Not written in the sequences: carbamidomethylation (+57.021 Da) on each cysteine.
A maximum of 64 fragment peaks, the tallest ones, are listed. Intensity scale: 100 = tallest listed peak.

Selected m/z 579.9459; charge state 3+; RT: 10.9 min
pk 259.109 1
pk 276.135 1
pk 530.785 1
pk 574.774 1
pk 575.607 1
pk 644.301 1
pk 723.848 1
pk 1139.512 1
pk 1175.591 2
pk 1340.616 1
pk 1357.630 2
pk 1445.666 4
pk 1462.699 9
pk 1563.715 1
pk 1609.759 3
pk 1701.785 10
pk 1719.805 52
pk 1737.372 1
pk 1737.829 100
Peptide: QFSAEDRNTAADRTR - 90%
PTMs: none; Formula: C69H112N26O27; Theoretical neutral mass: 1736.8190 Da; Error: -1.8 ppm; Matched intensity: 62%; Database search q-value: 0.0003; From protein: TonB-dependent outer membrane channel HutA (hutA, A0A0H3CA06); Position in protein: 342-356; Neutral mass: 1736.816 Da
Peak annotations:
- 1737.829: parent
- 1462.699: y13
- 1609.759: y14
- 1175.591: y10
- 644.301: y11-NH3^2
- 530.785: y9^2
- 1563.715: b14
- 276.135: b2
- 259.109: b2-NH3

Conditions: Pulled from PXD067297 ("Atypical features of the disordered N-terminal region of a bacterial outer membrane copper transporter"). Organism(s): Caulobacter vibrioides NA1000. The sample: strain: NA1000; medium: PYE. Digestion of the proteins employed trypsin. Instrument for these spectra: timsTOF Pro.